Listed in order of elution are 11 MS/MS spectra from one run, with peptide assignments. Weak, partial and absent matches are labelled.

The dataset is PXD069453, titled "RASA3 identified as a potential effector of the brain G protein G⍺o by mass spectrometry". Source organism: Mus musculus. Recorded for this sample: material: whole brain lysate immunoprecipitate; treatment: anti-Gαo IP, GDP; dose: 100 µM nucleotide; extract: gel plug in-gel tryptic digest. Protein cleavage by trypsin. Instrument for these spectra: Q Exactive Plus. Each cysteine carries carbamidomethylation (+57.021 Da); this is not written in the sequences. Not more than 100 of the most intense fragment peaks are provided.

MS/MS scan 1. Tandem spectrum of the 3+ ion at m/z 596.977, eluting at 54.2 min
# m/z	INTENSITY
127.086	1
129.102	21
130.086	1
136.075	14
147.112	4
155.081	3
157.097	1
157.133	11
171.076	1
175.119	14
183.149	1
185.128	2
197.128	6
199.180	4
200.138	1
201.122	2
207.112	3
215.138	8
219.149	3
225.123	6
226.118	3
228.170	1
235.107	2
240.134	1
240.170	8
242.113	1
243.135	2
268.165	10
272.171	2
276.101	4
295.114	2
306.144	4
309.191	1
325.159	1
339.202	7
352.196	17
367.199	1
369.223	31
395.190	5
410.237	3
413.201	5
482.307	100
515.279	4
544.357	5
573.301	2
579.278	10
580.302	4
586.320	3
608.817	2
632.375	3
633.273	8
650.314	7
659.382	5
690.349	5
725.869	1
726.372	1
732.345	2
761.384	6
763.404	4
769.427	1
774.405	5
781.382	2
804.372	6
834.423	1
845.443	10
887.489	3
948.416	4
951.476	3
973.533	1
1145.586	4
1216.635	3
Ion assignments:
175.12 → y1
544.36 → y4
659.38 → y5
774.41 → y6
845.44 → y7
973.53 → y8
1145.59 → y10
1216.64 → y11
608.82 → y11++
690.35 → y12++
725.87 → y13++
761.38 → y14++
268.17 → b2
339.20 → b3
410.24 → b4
573.30 → b5
240.17 → a2
306.14 → internal AAY
136.08 → imm. Y
726.37 → y13++ iso1
Best match: [Delta:H(2)C(2)]-LQAAYAGDKADDIQKR
Estimated confidence: 85%
Next best: other (15%)

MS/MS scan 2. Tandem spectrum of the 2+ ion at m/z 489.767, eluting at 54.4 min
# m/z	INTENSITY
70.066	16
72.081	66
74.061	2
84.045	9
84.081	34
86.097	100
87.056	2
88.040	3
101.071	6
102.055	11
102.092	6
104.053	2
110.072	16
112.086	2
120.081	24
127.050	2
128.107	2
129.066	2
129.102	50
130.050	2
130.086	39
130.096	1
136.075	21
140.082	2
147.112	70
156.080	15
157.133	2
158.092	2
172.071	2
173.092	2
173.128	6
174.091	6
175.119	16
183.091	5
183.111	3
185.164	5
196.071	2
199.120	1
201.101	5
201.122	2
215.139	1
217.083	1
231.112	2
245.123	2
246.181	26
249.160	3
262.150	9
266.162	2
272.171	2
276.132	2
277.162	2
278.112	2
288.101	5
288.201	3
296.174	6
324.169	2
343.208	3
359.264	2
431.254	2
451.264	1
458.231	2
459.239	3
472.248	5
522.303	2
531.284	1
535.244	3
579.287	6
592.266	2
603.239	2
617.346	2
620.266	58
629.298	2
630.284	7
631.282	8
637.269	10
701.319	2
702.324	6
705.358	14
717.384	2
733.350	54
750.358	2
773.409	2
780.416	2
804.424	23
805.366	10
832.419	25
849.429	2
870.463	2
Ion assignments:
147.11 → y1
246.18 → y2
359.26 → y3
617.35 → y5
780.42 → y6
199.12 → b1
620.27 → b4
733.35 → b5
832.42 → b6
129.10 → y1-H2O
130.09 → y1-NH3
603.24 → b4-NH3
705.36 → a5
804.42 → a6
72.08 → imm. V
84.05 → imm. E-H2O
84.08 → imm. K-NH3
86.10 → imm. L/I
102.06 → imm. E
112.09 → imm. R-NH3
136.08 → imm. Y
Best match: [Acetyl]-RYEEIVK
Estimated confidence: 75%
Next best: other (25%)

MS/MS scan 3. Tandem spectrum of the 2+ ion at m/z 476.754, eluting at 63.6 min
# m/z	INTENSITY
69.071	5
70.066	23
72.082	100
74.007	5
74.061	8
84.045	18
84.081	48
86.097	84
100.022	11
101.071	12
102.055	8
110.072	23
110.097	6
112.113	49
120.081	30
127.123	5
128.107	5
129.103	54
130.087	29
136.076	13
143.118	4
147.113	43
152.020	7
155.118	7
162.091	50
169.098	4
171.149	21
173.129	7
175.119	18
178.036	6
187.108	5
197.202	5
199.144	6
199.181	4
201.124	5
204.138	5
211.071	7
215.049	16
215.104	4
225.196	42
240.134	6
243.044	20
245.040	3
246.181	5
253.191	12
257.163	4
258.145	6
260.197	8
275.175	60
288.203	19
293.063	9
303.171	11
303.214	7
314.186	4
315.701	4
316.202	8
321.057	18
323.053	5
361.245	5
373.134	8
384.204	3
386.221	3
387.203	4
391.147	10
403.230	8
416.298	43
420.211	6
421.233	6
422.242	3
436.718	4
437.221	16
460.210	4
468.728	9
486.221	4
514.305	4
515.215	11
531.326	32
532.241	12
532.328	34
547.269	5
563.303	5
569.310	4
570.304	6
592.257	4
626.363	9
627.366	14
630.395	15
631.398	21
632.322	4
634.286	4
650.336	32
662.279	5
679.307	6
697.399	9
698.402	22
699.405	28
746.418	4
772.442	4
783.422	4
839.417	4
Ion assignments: none
Best match: not identified

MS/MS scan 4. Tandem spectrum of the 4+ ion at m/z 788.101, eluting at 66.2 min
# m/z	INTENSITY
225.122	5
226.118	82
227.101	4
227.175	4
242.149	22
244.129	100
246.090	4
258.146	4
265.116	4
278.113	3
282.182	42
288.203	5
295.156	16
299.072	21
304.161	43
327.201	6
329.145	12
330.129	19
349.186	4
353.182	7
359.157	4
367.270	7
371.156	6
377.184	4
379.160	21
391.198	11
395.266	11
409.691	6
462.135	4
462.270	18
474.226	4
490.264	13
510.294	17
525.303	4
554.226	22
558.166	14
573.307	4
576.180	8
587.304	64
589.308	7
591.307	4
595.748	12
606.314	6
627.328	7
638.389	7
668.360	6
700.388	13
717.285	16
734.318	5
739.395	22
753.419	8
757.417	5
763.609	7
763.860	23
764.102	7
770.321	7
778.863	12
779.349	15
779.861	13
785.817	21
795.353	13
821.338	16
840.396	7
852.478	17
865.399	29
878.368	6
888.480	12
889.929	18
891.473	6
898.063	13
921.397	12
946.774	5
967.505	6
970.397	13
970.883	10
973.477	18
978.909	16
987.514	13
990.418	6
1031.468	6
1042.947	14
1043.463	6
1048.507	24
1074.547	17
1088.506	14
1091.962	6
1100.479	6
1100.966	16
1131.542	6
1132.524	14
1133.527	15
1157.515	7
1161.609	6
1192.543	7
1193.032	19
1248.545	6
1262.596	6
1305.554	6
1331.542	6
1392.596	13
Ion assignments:
304.16 → y2
589.31 → y4
295.16 → y4++
409.69 → y6++
554.23 → y8++
970.40 → y15++
1091.96 → y17++
898.06 → y22+++
330.13 → b3
668.36 → b6
739.40 → b7
852.48 → b8
967.51 → b9
595.75 → y9-H3PO4++
717.29 → y11-H3PO4++
785.82 → y12-H3PO4++
821.34 → y13-H3PO4++
921.40 → y15-H3PO4++
978.91 → y16-H3PO4++
1042.95 → y17-H3PO4++
1100.48 → y18-H3PO4++
1192.54 → y20-H3PO4++
1157.52 → b20-H2O++
763.61 → precursor-H3PO4++++
282.18 → internal PLA
359.16 → internal DKD
395.27 → internal PLAI
510.29 → internal PLAID
638.39 → internal PLAIDK
763.86 → precursor-H3PO4++++ iso1
Best match: DVDKPLAIDKDSLAHQDT[Phospho]CENDREER
Estimated confidence: 95%

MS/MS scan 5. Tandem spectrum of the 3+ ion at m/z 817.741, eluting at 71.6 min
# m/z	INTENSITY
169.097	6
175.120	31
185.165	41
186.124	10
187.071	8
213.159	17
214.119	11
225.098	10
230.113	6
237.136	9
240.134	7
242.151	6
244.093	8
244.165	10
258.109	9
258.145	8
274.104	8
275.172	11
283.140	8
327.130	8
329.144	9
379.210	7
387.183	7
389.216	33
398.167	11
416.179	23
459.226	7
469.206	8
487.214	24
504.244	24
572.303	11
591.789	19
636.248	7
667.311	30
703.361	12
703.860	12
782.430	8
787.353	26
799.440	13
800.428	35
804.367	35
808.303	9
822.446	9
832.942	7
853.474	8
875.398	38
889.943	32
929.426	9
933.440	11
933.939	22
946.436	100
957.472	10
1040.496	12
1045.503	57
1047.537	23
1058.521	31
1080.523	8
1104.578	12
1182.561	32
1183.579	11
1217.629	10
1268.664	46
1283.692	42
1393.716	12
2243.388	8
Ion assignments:
275.17 → y2
389.22 → y3
504.24 → y4
667.31 → y5
804.37 → y6
875.40 → y7
946.44 → y8
1045.50 → y9
1182.56 → y10
591.79 → y10++
889.94 → y16++
214.12 → b3
329.14 → b4
416.18 → b5
487.21 → b6
787.35 → b9
957.47 → b11
1058.52 → b12
1268.66 → b14
703.36 → b15++
258.15 → y2-NH3
929.43 → y8-NH3
398.17 → b5-H2O
469.21 → b6-H2O
1040.50 → b12-H2O
186.12 → a3
187.07 → internal AD
237.14 → internal HV
242.15 → internal VAA
258.11 → internal AAD
274.10 → internal ADS
379.21 → internal HVAA
703.86 → b15++ iso1
Best match: AAADSAGKN[Deamidated]GLTPLHVAAHYDNQK picked at isotope +1
Estimated confidence: 90%

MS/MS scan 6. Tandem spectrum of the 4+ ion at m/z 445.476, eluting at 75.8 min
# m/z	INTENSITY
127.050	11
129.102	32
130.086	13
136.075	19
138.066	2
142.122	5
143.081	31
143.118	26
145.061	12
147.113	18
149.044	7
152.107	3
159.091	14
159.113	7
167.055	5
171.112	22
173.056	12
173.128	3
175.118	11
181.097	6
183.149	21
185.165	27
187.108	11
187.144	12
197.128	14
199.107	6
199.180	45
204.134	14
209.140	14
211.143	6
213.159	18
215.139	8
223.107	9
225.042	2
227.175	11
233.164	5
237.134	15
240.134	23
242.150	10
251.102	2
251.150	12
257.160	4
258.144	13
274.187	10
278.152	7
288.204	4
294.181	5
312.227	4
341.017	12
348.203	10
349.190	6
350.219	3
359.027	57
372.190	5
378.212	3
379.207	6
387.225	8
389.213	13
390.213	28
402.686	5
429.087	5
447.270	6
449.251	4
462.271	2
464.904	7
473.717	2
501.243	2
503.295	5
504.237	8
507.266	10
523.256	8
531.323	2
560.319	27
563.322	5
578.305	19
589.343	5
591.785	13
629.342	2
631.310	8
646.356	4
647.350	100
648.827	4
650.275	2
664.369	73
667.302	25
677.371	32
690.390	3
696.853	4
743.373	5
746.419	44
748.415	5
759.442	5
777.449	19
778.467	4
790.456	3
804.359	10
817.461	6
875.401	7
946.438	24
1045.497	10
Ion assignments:
147.11 → y1
389.21 → y3
504.24 → y4
667.30 → y5
804.36 → y6
402.69 → y6++
875.40 → y7
946.44 → y8
473.72 → y8++
1045.50 → y9
523.26 → y9++
591.79 → y10++
696.85 → y12++
464.90 → y12+++
145.06 → b2
258.14 → b3
129.10 → y1-H2O
130.09 → y1-NH3
257.16 → y2-H2O
372.19 → y3-NH3
650.28 → y5-NH3
127.05 → b2-H2O
240.13 → b3-H2O
136.08 → imm. Y
Best match: SGLT[Formyl]PLHVAAHYDNQK
Estimated confidence: 40%
Next best: [Formyl]-SGLTPLHVAAHYDNQK (35%); S[Formyl]GLTPLHVAAHYDNQK (10%); other (15%)
Positional isomers that this scan does not fully resolve.

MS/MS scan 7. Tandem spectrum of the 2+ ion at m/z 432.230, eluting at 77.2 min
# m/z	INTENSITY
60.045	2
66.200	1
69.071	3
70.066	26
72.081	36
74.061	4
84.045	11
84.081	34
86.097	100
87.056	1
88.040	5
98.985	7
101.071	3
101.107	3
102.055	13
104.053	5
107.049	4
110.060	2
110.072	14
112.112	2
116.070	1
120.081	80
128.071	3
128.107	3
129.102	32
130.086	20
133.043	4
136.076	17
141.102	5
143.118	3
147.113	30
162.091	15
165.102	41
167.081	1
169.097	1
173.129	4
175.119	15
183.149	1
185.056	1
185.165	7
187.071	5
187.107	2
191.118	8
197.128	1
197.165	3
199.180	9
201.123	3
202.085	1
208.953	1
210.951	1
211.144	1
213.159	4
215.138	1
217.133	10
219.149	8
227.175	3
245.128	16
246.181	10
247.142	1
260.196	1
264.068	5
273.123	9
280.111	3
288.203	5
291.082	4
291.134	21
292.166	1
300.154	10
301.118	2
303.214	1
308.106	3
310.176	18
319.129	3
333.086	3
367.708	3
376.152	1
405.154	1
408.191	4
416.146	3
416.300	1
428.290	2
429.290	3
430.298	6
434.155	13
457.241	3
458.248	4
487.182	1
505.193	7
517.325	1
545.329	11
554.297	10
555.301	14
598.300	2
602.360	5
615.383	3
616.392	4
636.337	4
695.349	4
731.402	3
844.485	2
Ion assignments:
147.11 → y1
246.18 → y2
430.30 → y4
545.33 → y5
319.13 → b2
434.16 → b3
505.19 → b4
129.10 → y1-H2O
130.09 → y1-NH3
301.12 → b2-H2O
416.15 → b3-H2O
487.18 → b4-H2O
128.07 → a1
291.13 → a2
300.15 → internal DAL
72.08 → imm. V
84.05 → imm. E-H2O
84.08 → imm. K-NH3
86.10 → imm. L/I
88.04 → imm. D
101.11 → imm. K
102.06 → imm. E
136.08 → imm. Y
Best match: [Delta:H(2)C(2)]-EYDALVK
Estimated confidence: 70%
Next best: other (30%)

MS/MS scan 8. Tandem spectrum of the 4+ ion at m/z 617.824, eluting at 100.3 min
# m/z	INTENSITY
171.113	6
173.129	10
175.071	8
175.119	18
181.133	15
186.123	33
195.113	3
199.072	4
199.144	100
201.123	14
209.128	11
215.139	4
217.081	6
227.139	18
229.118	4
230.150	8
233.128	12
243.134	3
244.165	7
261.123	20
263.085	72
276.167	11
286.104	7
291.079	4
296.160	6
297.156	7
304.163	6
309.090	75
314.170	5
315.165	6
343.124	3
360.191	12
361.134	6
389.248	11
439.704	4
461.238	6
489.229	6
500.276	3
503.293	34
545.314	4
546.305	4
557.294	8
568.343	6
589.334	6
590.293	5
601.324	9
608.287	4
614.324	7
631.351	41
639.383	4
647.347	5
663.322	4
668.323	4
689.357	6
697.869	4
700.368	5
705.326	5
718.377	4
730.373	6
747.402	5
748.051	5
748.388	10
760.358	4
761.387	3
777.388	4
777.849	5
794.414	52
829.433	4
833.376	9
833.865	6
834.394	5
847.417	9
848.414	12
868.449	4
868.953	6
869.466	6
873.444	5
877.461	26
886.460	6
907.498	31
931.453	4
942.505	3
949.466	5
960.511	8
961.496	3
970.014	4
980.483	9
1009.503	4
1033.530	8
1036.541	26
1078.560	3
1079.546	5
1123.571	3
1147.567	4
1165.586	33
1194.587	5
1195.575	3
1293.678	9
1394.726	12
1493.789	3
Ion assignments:
175.12 → y1
276.17 → y2
389.25 → y3
503.29 → y4
631.35 → y5
794.41 → y6
907.50 → y7
1036.54 → y8
1165.59 → y9
1293.68 → y10
647.35 → y10++
1394.73 → y11
697.87 → y11++
1493.79 → y12
747.40 → y12++
877.46 → y14++
970.01 → y16++
748.05 → y19+++
227.14 → b2
314.17 → b3
1147.57 → b20++
186.12 → y3-H2O++
614.32 → y5-NH3
777.39 → y6-NH3
689.36 → y11-NH3++
868.45 → y14-H2O++
868.95 → y14-NH3++
961.50 → y16-NH3++
209.13 → b2-H2O
296.16 → b3-H2O
199.14 → a2
173.13 → internal LS-CO
175.07 → internal SS
199.07 → internal SE-H2O
201.12 → internal LS
215.14 → internal LT
217.08 → internal SE
230.15 → internal TK
233.13 → internal PY-CO
243.13 → internal EL
261.12 → internal PY
297.16 → internal EGK-H2O
315.17 → internal EGK
360.19 → internal PYV
361.13 → internal SSEG
461.24 → internal PYVT
589.33 → internal PYVTK
718.38 → internal PYVTKE
748.39 → y19+++ iso1
Best match: [Acetyl]-ALSSEGKPYVTKEELYQNLTR
Estimated confidence: 80%
Next best: other (20%)

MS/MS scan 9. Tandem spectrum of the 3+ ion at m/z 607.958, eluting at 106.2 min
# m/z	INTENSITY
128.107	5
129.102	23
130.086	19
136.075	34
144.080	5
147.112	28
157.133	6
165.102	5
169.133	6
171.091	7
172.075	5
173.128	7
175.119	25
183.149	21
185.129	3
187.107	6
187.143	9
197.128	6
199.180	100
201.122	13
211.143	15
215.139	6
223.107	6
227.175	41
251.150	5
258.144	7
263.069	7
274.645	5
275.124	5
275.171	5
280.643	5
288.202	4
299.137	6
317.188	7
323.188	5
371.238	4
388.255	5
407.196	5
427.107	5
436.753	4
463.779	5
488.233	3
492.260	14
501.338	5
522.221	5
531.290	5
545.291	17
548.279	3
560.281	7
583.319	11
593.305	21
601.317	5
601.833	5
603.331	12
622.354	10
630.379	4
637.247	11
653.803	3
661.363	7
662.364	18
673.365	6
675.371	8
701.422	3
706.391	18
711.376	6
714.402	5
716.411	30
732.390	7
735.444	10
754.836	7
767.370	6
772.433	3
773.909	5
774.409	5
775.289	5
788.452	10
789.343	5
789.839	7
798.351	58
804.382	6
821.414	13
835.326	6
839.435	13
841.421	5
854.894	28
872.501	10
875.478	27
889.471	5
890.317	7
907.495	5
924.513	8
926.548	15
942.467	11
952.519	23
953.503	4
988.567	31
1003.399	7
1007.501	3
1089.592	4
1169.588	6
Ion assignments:
175.12 → y1
492.26 → y4
593.31 → y5
706.39 → y6
821.41 → y7
1169.59 → y10
653.80 → y11++
754.84 → y13++
798.35 → y14++
854.89 → y15++
227.18 → b2
789.34 → y14-H2O++
789.84 → y14-NH3++
199.18 → a2
427.11 → internal SSDD[Cation:Na]
136.08 → imm. Y
Best match: ILSSDDYGKDLTSVMR, carrying a sodium ion in place of a proton (+21.982 Da) at an undetermined site
Estimated confidence: 90%

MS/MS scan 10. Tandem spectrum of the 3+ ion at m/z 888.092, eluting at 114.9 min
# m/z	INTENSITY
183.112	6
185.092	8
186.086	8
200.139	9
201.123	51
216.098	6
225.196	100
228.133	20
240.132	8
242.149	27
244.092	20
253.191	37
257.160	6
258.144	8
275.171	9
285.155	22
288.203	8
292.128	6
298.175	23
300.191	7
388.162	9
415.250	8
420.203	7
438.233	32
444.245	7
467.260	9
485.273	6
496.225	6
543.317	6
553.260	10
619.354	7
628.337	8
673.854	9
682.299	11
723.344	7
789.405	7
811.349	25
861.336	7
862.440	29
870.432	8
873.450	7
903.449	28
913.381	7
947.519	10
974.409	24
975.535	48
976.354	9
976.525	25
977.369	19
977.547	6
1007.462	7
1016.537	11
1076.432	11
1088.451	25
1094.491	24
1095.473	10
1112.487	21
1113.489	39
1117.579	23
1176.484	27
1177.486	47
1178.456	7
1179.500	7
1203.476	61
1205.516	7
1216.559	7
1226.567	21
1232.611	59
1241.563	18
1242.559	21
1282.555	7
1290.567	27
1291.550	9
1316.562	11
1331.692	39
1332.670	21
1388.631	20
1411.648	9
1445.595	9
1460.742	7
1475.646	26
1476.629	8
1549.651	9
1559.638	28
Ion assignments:
275.17 → y2
438.23 → y3
553.26 → y4
682.30 → y5
811.35 → y6
974.41 → y7
1088.45 → y8
1203.48 → y9
1316.56 → y10
1445.60 → y11
1559.64 → y12
253.19 → b2
619.35 → b5
862.44 → b7
673.85 → b11++
257.16 → y2-H2O
258.14 → y2-NH3
225.20 → a2
485.27 → internal ENIK
Best match: [Delta:H(2)C(2)]-LLTQHENIKNEIDNYEEDYQK
Estimated confidence: 85%
Next best: other (15%)

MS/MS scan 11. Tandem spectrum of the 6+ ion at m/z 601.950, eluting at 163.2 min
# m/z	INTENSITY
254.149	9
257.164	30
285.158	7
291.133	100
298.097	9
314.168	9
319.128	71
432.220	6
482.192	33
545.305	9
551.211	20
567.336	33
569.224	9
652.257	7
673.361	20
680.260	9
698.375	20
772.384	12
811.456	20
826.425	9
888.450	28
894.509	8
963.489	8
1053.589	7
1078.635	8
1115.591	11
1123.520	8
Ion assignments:
567.34 → y5
698.38 → y6
826.43 → y7
963.49 → y8
1123.52 → y9
772.38 → y13++
319.13 → b2
482.19 → b3
569.22 → b4
551.21 → b4-H2O
680.26 → b5-H2O
291.13 → a2
298.10 → internal HC
314.17 → internal LEA
Best match: [Delta:H(2)C(2)]-EYYSEADASHCIQQILEAVLHCHQMGVVHR
Estimated confidence: 40%
Next best: other (60%)